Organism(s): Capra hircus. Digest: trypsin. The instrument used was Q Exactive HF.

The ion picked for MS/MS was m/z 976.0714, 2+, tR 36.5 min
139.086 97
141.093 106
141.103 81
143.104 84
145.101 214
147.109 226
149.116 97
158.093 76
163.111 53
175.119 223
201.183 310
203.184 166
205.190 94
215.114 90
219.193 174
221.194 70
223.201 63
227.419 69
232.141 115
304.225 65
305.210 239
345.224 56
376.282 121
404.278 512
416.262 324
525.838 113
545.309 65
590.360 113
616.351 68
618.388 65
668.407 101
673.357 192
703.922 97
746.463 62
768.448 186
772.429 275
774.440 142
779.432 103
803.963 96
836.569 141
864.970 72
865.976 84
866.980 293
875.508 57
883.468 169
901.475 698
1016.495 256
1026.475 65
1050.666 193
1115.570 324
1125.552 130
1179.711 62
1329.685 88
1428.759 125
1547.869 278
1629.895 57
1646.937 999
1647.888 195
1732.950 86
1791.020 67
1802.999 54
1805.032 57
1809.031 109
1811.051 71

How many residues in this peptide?
A total of 13 residues.

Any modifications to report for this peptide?
Yes, report an iTRAQ 8-plex tag on the N-terminus and an iTRAQ 8-plex tag on K2.

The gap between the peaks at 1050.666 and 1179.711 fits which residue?
The gap amounts to 129.045; the matching residue is glutamate (E) at residue mass 129.043.

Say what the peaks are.
175.119: y1, 232.141: y2, 345.224: y3, 416.262: y4, 545.309: y5, 616.351: y6, 673.357: y7, 772.429: y8, 901.475: y9, 1016.495: y10, 1115.570: y11, 1547.869: y12, 774.440: y12++, 404.278: b1, 836.569: b2, 1050.666: b4, 1179.711: b5, 668.407: b7++, 703.922: b8++, 768.448: b9++, 803.963: b10++, 158.093: y1-NH3, 215.114: y2-NH3, 883.468: y9-H2O, 376.282: a1, 305.210: intact tag

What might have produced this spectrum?
[iTRAQ8plex]-VK[iTRAQ8plex]VDEVGAEALGR
Posterior probability: 99%
Next best: none found

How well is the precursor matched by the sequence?
The calculated m/z equals 976.0753; accordingly, the error equals -3.9 ppm.

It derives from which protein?
Hemoglobin subunit beta-A (P02077), residues 17 to 29; the same sequence is also encoded elsewhere (other genes: 7).

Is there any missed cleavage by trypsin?
1 found, after K2.